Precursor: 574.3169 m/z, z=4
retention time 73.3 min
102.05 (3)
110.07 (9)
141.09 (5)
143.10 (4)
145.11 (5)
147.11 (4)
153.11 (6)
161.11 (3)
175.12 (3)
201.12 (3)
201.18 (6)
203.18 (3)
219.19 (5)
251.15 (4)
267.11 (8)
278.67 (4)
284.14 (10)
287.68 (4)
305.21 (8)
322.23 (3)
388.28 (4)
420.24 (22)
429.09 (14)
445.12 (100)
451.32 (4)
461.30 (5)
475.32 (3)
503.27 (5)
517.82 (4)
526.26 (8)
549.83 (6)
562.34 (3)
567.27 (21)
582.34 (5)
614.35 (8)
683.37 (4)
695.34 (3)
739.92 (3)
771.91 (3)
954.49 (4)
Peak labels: 102.05 (imm. E) | 110.07 (imm. H) | 305.21 (tag ion) | 420.24 (b1) | 503.27 (b2-64) | 526.26 (y4) | 549.83 (b4(2+)) | 567.27 (b2) | 614.35 (b5(2+)) | 771.91 (b8(2+)) | 954.49 (y8)
ID: [iTRAQ8plex]-DM[Oxidation]VK[iTRAQ8plex]ELSDIIHEQI
Match confidence: moderate
Next best: [iTRAQ8plex]-DM[Oxidation]VK[iTRAQ8plex]ELSDIIHEQL, very weak

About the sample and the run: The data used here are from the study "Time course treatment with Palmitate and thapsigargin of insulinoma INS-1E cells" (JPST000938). The sample was obtained from Rattus rattus. Cleavage enzyme: trypsin. Run on LTQ Orbitrap Velos, fragmented with HCD.